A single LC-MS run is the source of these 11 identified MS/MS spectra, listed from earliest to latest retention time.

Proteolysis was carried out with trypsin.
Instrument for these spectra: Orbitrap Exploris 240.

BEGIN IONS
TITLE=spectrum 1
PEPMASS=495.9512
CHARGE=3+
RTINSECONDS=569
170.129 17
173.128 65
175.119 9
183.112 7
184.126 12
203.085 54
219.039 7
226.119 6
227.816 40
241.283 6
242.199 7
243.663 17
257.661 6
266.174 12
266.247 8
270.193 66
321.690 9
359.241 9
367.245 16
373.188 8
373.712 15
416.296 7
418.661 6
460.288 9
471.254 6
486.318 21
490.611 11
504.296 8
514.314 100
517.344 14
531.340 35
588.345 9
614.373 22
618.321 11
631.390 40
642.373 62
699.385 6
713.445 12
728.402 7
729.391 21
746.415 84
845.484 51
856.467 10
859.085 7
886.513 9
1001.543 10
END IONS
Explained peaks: 175.119 = y1, 359.241 = y3, 460.288 = y4, 588.345 = y5, 886.513 = y8, 1001.543 = y9, 183.112 = b2-H2O, 173.128 = a2
Likeliest peptide: SIVGKDANLQTLAR (90%)
Mods: none

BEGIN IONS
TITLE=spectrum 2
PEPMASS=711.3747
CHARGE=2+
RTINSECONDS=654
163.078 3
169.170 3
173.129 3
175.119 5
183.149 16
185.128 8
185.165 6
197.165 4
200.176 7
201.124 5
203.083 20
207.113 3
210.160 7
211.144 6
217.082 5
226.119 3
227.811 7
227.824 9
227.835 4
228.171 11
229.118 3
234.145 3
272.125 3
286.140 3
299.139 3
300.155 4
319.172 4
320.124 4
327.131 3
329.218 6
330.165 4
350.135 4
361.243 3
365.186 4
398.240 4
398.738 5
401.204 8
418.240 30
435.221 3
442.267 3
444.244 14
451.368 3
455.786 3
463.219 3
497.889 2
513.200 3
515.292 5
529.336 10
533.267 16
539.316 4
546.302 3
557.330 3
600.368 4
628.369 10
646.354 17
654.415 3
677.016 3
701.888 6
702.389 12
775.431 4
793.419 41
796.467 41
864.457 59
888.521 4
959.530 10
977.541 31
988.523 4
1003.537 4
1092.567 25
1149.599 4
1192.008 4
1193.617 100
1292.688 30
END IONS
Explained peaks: 175.119 = y1, 515.292 = y5, 796.467 = y8, 398.738 = y8(2+), 959.530 = y9, 300.155 = b3, 463.219 = b4, 435.221 = a4
Likeliest peptide: IGEYYPALGPSVR (90%)
Mods: none

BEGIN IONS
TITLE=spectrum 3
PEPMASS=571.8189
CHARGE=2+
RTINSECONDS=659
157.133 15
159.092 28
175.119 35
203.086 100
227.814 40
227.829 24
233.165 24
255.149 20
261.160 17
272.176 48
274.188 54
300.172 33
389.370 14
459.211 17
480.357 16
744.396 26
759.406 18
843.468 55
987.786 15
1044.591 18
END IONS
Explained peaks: 175.119 = y1, 274.188 = y2, 744.396 = y7, 843.468 = y8, 300.172 = b2, 272.176 = a2, 159.092 = imm(W)
Likeliest peptide: WLVAQGVDVR (90%)
Mods: none

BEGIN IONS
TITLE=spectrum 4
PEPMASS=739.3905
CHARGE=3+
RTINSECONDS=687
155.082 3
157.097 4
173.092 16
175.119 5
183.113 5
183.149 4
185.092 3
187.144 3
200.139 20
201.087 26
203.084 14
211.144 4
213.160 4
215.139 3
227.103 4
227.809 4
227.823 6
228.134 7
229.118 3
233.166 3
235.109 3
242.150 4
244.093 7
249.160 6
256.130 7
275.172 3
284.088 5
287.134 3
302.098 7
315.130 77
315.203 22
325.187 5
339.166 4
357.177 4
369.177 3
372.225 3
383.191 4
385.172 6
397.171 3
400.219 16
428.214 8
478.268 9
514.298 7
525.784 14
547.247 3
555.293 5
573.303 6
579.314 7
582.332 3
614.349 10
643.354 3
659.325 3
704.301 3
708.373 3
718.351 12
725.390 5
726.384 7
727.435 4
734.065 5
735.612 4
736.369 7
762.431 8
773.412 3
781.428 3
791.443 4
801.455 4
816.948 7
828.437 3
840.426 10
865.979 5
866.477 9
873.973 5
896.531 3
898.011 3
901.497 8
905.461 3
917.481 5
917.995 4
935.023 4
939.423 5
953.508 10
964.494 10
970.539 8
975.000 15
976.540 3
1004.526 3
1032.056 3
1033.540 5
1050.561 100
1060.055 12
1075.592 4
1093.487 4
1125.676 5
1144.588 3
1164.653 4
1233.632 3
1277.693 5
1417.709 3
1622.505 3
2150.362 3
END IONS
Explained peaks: 275.172 = y2, 614.349 = y5, 727.435 = y6, 801.455 = y14(2+), 865.979 = y15(2+), 901.497 = y16(2+), 302.098 = b3, 579.314 = y10-NH3(2+), 284.088 = b3-H2O, 397.171 = b4-H2O, 736.369 = b14-H2O(2+), 866.477 = y15(2+) M+1
Likeliest peptide: EGDLAEASRLQYGVIPELQK (90%)
Mods: none

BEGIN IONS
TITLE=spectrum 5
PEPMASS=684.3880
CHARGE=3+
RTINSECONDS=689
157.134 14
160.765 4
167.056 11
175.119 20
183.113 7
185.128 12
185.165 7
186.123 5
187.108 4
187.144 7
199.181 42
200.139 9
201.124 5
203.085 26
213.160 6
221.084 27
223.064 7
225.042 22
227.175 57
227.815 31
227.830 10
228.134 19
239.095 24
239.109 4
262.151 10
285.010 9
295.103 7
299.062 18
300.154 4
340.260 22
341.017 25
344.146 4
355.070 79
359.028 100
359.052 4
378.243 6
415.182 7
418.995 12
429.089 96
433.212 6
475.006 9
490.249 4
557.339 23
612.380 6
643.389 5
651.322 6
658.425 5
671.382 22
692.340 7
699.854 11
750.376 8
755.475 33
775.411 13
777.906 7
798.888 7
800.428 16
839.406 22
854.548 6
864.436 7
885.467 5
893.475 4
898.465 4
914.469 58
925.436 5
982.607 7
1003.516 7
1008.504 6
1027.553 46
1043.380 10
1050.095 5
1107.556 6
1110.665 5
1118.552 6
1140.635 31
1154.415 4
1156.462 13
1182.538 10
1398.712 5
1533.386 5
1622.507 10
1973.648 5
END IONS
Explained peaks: 175.119 = y1, 658.425 = y5, 755.475 = y6, 378.243 = y6(2+), 854.548 = y7, 982.607 = y8, 1110.665 = y9, 201.124 = b2, 200.139 = y3-NH3(2+), 183.113 = b2-H2O
Likeliest peptide: LSQEELLQQQVPEILKR (90%)
Mods: none

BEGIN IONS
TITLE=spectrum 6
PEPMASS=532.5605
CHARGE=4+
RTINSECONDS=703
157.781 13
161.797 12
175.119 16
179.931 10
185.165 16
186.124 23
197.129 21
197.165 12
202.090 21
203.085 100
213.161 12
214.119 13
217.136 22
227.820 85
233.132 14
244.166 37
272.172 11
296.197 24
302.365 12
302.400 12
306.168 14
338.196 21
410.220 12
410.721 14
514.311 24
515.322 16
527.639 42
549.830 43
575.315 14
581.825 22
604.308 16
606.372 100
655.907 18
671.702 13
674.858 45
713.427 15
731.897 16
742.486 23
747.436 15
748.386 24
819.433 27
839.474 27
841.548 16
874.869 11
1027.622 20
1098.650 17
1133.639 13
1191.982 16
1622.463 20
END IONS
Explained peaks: 244.166 = y2, 515.322 = y5, 742.486 = y7, 841.548 = y8, 1027.622 = y10, 514.311 = y10(2+), 1098.650 = y11, 549.830 = y11(2+), 606.372 = y12(2+), 655.907 = y13(2+), 604.308 = b6
Likeliest peptide: SKM[Oxidation]IAGVNVLADAVKVTLGPK (90%)
Mods: oxidation on M3

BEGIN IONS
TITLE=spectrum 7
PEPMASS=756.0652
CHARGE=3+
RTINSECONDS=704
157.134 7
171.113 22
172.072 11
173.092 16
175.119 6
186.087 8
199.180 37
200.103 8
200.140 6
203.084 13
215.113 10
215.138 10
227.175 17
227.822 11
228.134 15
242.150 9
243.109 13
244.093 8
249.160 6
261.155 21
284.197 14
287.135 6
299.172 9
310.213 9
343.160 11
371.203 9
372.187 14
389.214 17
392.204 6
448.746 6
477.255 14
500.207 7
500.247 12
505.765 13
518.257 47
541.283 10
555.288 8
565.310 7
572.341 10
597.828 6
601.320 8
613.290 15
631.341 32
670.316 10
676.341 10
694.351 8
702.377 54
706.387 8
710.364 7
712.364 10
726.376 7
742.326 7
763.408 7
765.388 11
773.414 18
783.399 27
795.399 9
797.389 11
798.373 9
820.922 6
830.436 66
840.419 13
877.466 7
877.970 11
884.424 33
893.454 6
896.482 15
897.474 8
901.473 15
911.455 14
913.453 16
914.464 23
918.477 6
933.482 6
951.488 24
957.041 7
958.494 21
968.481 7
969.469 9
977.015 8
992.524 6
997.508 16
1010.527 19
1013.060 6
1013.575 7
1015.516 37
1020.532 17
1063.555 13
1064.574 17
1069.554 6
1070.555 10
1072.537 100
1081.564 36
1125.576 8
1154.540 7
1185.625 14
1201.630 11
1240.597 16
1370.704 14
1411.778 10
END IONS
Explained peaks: 261.155 = y2, 389.214 = y3, 518.257 = y4, 631.341 = y5, 702.377 = y6, 773.414 = y7, 830.436 = y8, 901.473 = y9, 958.494 = y10, 1015.516 = y11, 1072.537 = y12, 1185.625 = y13, 1370.704 = y16, 877.466 = y21(2+), 171.113 = b2, 284.197 = b3, 712.364 = b9, 783.399 = b10, 896.482 = b11, 1010.527 = b13, 1081.564 = b14, 371.203 = y3-H2O, 372.187 = y3-NH3, 500.247 = y4-H2O, 997.508 = y11-H2O, 694.351 = b9-H2O, 765.388 = b10-H2O, 992.524 = b13-H2O, 1063.555 = b14-H2O, 172.072 = int(GGG), 186.087 = int(GGA), 199.180 = int(IL-CO), 200.103 = int(AGA), 215.113 = int(QN-CO), 227.175 = int(IL), 228.134 = int(LGG), 242.150 = int(AIG), 243.109 = int(QN), 244.093 = int(GDA), 299.172 = int(AIGG), 343.160 = int(LGGD), 877.970 = y21(2+) M+1
Likeliest peptide: GILGGDAGAAIGGAIGGGAGAAIEQNK (99%)
Mods: none

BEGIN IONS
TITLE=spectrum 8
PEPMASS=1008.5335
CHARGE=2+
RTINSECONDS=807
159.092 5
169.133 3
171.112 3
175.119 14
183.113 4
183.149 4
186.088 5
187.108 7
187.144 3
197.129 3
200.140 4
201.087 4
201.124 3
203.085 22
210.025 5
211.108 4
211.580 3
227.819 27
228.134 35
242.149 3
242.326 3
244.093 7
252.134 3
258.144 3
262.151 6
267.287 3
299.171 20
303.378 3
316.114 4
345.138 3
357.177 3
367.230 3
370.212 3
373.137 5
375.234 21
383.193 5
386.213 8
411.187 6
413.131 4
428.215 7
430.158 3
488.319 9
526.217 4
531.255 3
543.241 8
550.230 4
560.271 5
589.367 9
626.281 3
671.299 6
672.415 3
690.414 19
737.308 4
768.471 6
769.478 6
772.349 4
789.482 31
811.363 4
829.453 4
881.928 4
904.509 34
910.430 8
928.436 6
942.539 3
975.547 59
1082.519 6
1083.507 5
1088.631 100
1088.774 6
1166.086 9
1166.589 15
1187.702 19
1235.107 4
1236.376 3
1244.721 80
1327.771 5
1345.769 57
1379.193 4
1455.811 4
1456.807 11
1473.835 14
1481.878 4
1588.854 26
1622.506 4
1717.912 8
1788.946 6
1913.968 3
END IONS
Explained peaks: 175.119 = y1, 262.151 = y2, 375.234 = y3, 488.319 = y4, 589.367 = y5, 690.414 = y6, 789.482 = y7, 904.509 = y8, 975.547 = y9, 1088.631 = y10, 1187.702 = y11, 1244.721 = y12, 1345.769 = y13, 1473.835 = y14, 1588.854 = y15, 1788.946 = y17, 228.134 = b2, 299.171 = b3, 428.215 = b4, 543.241 = b5, 671.299 = b6, 772.349 = b7, 928.436 = b9, 1455.811 = y14-H2O, 1456.807 = y14-NH3, 211.108 = b2-NH3, 411.187 = b4-NH3, 526.217 = b5-NH3, 811.363 = b8-H2O, 910.430 = b9-H2O, 200.140 = a2, 183.113 = int(VT-H2O), 186.088 = int(NA), 201.087 = int(AE), 201.124 = int(VT), 244.093 = int(DQ), 258.144 = int(TGV), 316.114 = int(AED), 345.138 = int(DQT), 373.137 = int(EDQ), 430.158 = int(NAED)
Likeliest peptide: LNAEDQTGVLADVTTILSR (99%)
Mods: none

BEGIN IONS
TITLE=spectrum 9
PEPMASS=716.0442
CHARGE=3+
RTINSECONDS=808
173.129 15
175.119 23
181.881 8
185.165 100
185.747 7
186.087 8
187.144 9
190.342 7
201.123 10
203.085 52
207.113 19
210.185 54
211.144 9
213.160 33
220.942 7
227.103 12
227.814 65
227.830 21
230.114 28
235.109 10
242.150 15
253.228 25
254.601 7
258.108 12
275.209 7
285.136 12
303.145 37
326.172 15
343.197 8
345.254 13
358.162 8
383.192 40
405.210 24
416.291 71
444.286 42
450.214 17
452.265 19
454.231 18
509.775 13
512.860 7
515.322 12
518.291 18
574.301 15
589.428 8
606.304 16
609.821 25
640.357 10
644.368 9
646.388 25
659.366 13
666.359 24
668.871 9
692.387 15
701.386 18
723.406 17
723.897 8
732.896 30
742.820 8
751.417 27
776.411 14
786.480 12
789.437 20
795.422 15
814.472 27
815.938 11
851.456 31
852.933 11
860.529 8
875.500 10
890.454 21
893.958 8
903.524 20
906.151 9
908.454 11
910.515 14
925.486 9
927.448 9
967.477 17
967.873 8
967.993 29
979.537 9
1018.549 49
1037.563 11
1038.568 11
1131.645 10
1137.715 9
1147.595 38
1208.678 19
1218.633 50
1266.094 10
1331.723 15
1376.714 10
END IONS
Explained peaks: 303.145 = y2, 450.214 = y3, 606.304 = y5, 776.411 = y7, 890.454 = y8, 1018.549 = y9, 509.775 = y9(2+), 795.422 = y14(2+), 852.933 = y15(2+), 213.160 = b2, 285.136 = y2-H2O, 908.454 = y16-NH3(2+), 185.165 = a2, 343.197 = int(ITQ), 358.162 = int(LDE)
Likeliest peptide: VITQDTLDEIKNGLGVFHF (99%)
Mods: none

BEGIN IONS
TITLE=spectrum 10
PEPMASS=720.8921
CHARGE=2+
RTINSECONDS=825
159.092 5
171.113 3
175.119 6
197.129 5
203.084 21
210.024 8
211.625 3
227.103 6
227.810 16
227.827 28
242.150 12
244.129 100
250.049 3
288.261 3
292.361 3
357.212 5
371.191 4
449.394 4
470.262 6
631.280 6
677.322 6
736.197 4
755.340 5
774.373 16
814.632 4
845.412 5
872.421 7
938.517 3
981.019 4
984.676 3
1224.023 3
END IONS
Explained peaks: 244.129 = y2, 357.212 = y3, 242.150 = b3, 470.262 = b5, 872.421 = b9, 227.103 = y2-NH3, 755.340 = b8-H2O, 371.191 = int(DGVV)
Likeliest peptide: GALVEMDGVVIIPQ (90%)
Mods: none

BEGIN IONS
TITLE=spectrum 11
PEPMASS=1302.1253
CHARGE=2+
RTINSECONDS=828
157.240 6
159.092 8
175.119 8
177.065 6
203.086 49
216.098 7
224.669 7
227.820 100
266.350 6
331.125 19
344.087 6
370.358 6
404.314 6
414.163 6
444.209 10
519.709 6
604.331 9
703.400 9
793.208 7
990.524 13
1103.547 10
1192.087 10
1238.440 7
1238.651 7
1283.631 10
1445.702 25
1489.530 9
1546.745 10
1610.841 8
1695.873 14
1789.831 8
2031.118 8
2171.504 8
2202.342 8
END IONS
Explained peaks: 604.331 = y6, 703.400 = y7, 990.524 = y9, 1445.702 = y13, 1546.745 = y14, 1789.831 = y16, 159.092 = imm(W)
Likeliest peptide: WNTDLALGWTPNEDTWVELTGGK (90%)
Mods: none